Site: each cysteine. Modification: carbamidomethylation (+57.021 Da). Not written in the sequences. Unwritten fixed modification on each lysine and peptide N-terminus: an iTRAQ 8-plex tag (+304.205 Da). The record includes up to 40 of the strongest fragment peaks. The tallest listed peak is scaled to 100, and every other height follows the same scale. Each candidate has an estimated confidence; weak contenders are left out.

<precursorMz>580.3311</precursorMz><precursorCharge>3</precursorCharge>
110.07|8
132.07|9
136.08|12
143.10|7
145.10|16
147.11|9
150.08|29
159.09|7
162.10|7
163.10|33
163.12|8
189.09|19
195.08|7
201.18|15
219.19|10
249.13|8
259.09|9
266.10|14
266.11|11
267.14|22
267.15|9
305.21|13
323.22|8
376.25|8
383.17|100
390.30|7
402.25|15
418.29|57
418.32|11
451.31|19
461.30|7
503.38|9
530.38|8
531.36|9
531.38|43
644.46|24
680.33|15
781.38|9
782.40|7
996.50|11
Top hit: LLLVSQTYDNLR, secure, 99%
Mods: only the fixed ones; Theoretical neutral mass: 1737.9932 Da; Precursor error: -12.5 ppm; Backbone bonds with an ion: 6 of 11; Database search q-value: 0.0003
Ion assignments: 402.25: y3+ | 680.33: y5+ | 781.38: y6+ | 418.29: b1+ | 531.38: b2+ | 644.46: b3+ | 390.30: a1+ | 503.38: a2+ | 136.08: imm Y | 305.21: whole tag

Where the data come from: Sample organism: Arachis hypogaea. Sample details: run type: fraction series; material: shell; extract: high-pH reversed-phase peptide fraction; itraq channels: mixed treatment conditions. For digestion, trypsin was used. The instrument was TripleTOF 5600.